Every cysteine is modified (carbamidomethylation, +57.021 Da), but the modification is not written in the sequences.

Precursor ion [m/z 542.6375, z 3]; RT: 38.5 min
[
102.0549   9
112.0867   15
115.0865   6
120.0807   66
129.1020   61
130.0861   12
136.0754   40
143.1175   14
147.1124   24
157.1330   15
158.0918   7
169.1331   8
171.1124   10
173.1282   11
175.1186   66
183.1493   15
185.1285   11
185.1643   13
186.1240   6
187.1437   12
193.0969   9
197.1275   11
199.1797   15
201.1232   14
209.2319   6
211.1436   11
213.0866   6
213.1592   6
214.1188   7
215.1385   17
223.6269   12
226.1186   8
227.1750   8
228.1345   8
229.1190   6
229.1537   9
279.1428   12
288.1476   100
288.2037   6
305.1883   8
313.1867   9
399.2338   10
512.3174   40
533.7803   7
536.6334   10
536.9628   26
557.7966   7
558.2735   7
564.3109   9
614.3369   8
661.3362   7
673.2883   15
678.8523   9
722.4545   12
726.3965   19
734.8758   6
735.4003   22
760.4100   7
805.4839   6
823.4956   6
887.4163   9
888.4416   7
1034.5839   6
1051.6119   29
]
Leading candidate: RLELPLTLDERDR
Certainty: 99%
Modified residues: none
Error: +0.6 ppm
Explained intensity: 55%
Cleavages seen: 10 of 12
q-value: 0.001
Measured neutral mass: 1624.891 Da
Order taken from the database: L8-D9, R11-D12
Peak annotations:
[
102.0549   9 = imm E
112.0867   15 = imm R-NH3
115.0865   6 = unassigned
120.0807   66 = unassigned
129.1020   61 = unassigned
130.0861   12 = unassigned
136.0754   40 = unassigned
143.1175   14 = unassigned
147.1124   24 = unassigned
157.1330   15 = unassigned
158.0918   7 = y1-NH3+
169.1331   8 = unassigned
171.1124   10 = unassigned
173.1282   11 = unassigned
175.1186   66 = y1+
183.1493   15 = internal LP-CO
185.1285   11 = unassigned
185.1643   13 = unassigned
186.1240   6 = unassigned
187.1437   12 = internal LT-CO
193.0969   9 = unassigned
197.1275   11 = internal LT-H2O
199.1797   15 = unassigned
201.1232   14 = internal LD-CO
209.2319   6 = unassigned
211.1436   11 = internal LP
213.0866   6 = unassigned
213.1592   6 = unassigned
214.1188   7 = unassigned
215.1385   17 = internal LT
223.6269   12 = y3++
226.1186   8 = unassigned
227.1750   8 = unassigned
228.1345   8 = unassigned
229.1190   6 = internal LD
229.1537   9 = unassigned
279.1428   12 = y4-H2O++
288.1476   100 = y4++
288.2037   6 = unassigned
305.1883   8 = b5++
313.1867   9 = unassigned
399.2338   10 = b3+
512.3174   40 = b4+
533.7803   7 = unassigned
536.6334   10 = precursor-H2O+++
536.9628   26 = precursor-NH3+++
557.7966   7 = y9++
558.2735   7 = unassigned
564.3109   9 = unassigned
614.3369   8 = y10++
661.3362   7 = unassigned
673.2883   15 = y5-NH3+
678.8523   9 = y11++
722.4545   12 = b6+
726.3965   19 = b12++
734.8758   6 = unassigned
735.4003   22 = y12++
760.4100   7 = unassigned
805.4839   6 = b7-H2O+
823.4956   6 = b7+
887.4163   9 = y7-NH3+
888.4416   7 = unassigned
1034.5839   6 = b9-NH3+
1051.6119   29 = b9+
]

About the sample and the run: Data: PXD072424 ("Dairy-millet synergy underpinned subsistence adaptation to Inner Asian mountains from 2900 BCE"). Experimental condition: organism: Homo sapiens; material: dental calculus; extract: EDTA demineralization, FASP tryptic digest. Proteins were proteolysed with trypsin. Which instrument? Q Exactive HF.